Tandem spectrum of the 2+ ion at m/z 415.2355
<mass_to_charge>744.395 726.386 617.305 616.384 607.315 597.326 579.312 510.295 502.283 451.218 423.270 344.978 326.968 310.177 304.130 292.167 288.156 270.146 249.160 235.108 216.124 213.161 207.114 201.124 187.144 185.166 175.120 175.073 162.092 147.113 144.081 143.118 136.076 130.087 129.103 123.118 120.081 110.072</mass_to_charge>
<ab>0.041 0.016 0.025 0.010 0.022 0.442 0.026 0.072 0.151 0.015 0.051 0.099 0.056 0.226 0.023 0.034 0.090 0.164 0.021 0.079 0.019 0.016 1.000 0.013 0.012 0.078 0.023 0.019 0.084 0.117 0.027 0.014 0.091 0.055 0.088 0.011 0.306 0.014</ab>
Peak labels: 175.120 = y1; 502.283 = y4; 617.305 = y5; 213.161 = b2; 310.177 = b3-H2O; 185.166 = a2
Sequence: LVDPMVR - very likely
Modifications: none; Error: +4.4 ppm; Explained intensity: 14%; Bond coverage: 3 of 6; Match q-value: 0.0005; Protein: Protoheme IX farnesyltransferase, mitochondrial (COX10, P21592); Residues: 117-123; Order taken from the database: L1-V2, P4-V6

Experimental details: Sample: Saccharomyces cerevisiae. Sample conditions: material: mitochondria; genotype: fmp40 deletion; method: Orbitrap Exploris 480, DDA positive mode. The digesting enzyme was trypsin. MS/MS fragmentation: HCD.